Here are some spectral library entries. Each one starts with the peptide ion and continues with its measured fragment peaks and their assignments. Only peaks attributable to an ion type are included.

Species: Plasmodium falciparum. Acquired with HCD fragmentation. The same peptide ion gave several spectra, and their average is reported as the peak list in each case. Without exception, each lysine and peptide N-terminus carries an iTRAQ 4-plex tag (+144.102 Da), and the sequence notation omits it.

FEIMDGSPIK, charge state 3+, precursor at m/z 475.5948
1) {906.421, 1} b7-H2O
2) {837.400, 4} b6
3) {780.378, 6} b5
4) {665.350, 6} b4
5) {645.410, 1} y5
6) {637.353, 1} a4
7) {627.401, 1} y5-H2O
8) {534.308, 43} b3
9) {516.297, 2} b3-H2O
10) {506.314, 8} a3
11) {501.356, 36} y3
12) {421.223, 44} b2
13) {404.302, 54} y2
14) {393.228, 5} a2
15) {314.203, 1} y5-H2O++
16) {292.180, 8} b1
17) {291.217, 100} y1
18) {274.190, 1} y1-NH3
19) {264.185, 3} a1
20) {251.181, 34} y3++
21) {247.076, 5} int MD
22) {211.146, 3} int PI
23) {185.093, 1} int SP
24) {183.150, 19} int PI-CO
25) {173.057, 3} int DG
26) {157.098, 2} int SP-CO
27) {145.109, 16} intact tag
28) {145.062, 3} int GS
29) {104.053, 13} imm. M
30) {102.055, 3} imm. E
Estimated confidence: firm, 99%

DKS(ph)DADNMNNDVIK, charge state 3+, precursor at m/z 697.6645
1) {1091.568, 7} y8
2) {1016.491, 13} b7-H3PO4
3) {977.528, 6} y7
4) {902.451, 10} b6-H3PO4
5) {846.483, 24} y6
6) {829.461, 9} y6-NH3
7) {745.826, 20} b11-H3PO4++
8) {732.439, 26} y5
9) {716.384, 9} b4-H3PO4
10) {688.313, 9} b10-H3PO4++
11) {665.006, 44} prec-H3PO4+++
12) {631.290, 19} b9-H3PO4++
13) {618.396, 27} y4
14) {574.269, 20} b8-H3PO4++
15) {557.737, 37} b7++
16) {549.226, 4} b7-NH3++
17) {508.749, 71} b7-H3PO4++
18) {503.368, 43} y3
19) {500.717, 16} b6++
20) {451.727, 52} b6-H3PO4++
21) {407.684, 15} b4++
22) {404.299, 76} y2
23) {394.212, 7} b5-H3PO4++
24) {358.695, 45} b4-H3PO4++
25) {344.122, 10} int NND
26) {329.147, 5} int NDV
27) {301.181, 10} b3-H3PO4++
28) {291.215, 100} y1
29) {260.136, 10} b1
30) {246.092, 5} int NM
31) {232.141, 5} a1
32) {230.079, 12} int DN
33) {229.094, 14} int NN
34) {202.083, 6} int DN-CO
35) {145.107, 16} intact tag
36) {104.053, 8} imm. M
Estimated confidence: firm, 99%

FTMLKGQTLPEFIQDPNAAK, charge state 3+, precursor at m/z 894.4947
1) {1373.726, 14} y11
2) {1308.757, 12} b9
3) {1177.672, 7} b8-H2O
4) {1147.624, 7} y9
5) {1000.555, 10} y8
6) {909.548, 8} b5
7) {887.475, 20} y7
8) {870.448, 12} y7-NH3
9) {841.464, 17} b12++
10) {767.929, 25} b11++
11) {759.418, 19} y6
12) {730.347, 10} int PEFIQD
13) {687.365, 10} y11++
14) {654.886, 32} b9++
15) {646.385, 13} b9-H2O++ 13C
16) {645.876, 9} b9-H2O++
17) {644.386, 100} y5
18) {598.343, 43} b8++
19) {589.338, 24} b8-H2O++
20) {547.818, 20} b7++
21) {547.332, 7} y4
22) {524.269, 9} b3
23) {487.259, 8} int LPEF
24) {443.312, 16} int LKG
25) {433.290, 10} y3
26) {393.226, 13} b2
27) {374.172, 24} int PEF
28) {362.253, 21} y2
29) {344.241, 18} y2-H2O
30) {292.178, 9} b1
31) {291.215, 74} y1
32) {145.108, 39} intact tag
Estimated confidence: firm, 99%

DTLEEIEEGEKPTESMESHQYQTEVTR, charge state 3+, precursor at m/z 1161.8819
1) {1922.851, 12} y16
2) {1595.710, 11} y13
3) {1561.783, 6} b11
4) {1508.677, 7} y12
5) {1441.174, 10} y23++
6) {1432.158, 4} y23-H2O++
7) {1377.645, 25} y11
8) {1376.646, 11} y22++
9) {1320.106, 16} y21++
10) {1311.101, 6} y21-H2O++
11) {1289.585, 7} b10
12) {1255.585, 14} y20++
13) {1248.599, 30} y10
14) {1246.584, 9} y20-H2O++
15) {1230.581, 6} b19++
16) {1191.064, 25} y19++
17) {1182.562, 5} y19-NH3++
18) {1155.884, 13} prec-H2O+++
19) {1118.527, 4} b17++
20) {1103.523, 16} b8
21) {1098.031, 22} y17++
22) {1089.525, 8} y17-NH3++
23) {1024.509, 38} y8
24) {1007.487, 7} y8-NH3
25) {1006.496, 5} y8-H2O
26) {988.484, 6} b15++
27) {979.980, 4} b15-NH3++
28) {974.480, 21} b7
29) {961.930, 11} y16++
30) {944.970, 6} b14++
31) {896.451, 40} y7
32) {845.439, 31} b6
33) {829.927, 4} b12++
34) {817.445, 5} a6
35) {781.397, 30} b11++
36) {772.390, 5} b11-H2O++
37) {732.355, 100} b5
38) {716.359, 5} y6-NH3
39) {714.345, 5} b5-H2O
40) {704.360, 10} a5
41) {624.807, 4} y10++
42) {605.326, 18} y5
43) {603.312, 68} b4
44) {588.314, 8} int EGEK
45) {581.789, 5} y9++ 13C
46) {581.287, 5} y9++
47) {575.319, 9} a4
48) {504.279, 9} y4
49) {459.270, 12} int GEK
50) {456.260, 8} b3-H2O
51) {446.274, 24} a3
52) {402.248, 15} int EK
53) {375.236, 18} y3
54) {361.185, 38} b2
55) {343.176, 4} b2-H2O
56) {333.191, 7} a2
57) {276.167, 11} y2
58) {260.136, 35} b1
59) {225.099, 4} int SH
60) {215.139, 4} int TL
61) {175.119, 24} y1
62) {145.108, 15} intact tag
63) {110.072, 8} imm. H
Estimated confidence: firm, 99%

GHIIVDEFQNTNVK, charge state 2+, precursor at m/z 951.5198
1) {1450.763, 16} y11
2) {1337.683, 25} y10
3) {1238.616, 17} y9
4) {1123.588, 8} y8
5) {1105.568, 7} y8-H2O
6) {994.548, 6} y7
7) {909.510, 6} b7 13C
8) {908.495, 6} b7
9) {830.447, 5} y6-NH3
10) {779.455, 18} b6
11) {719.419, 17} y5
12) {664.432, 7} b5
13) {605.379, 6} y4
14) {565.360, 35} b4
15) {537.362, 5} a4
16) {504.329, 7} y3
17) {452.276, 84} b3
18) {424.280, 29} a3
19) {390.285, 23} y2
20) {339.191, 100} b2
21) {311.197, 21} a2
22) {291.216, 75} y1
23) {276.136, 5} int FQ
24) {251.152, 8} int HI
25) {223.156, 6} int HI-CO
26) {216.099, 8} int NT
27) {214.118, 5} int NV
28) {202.130, 7} b1
29) {198.088, 4} int NT-H2O
30) {145.109, 19} intact tag
31) {110.072, 31} imm. H
32) {102.055, 5} imm. E
33) {101.071, 8} imm. Q
Estimated confidence: firm, 99%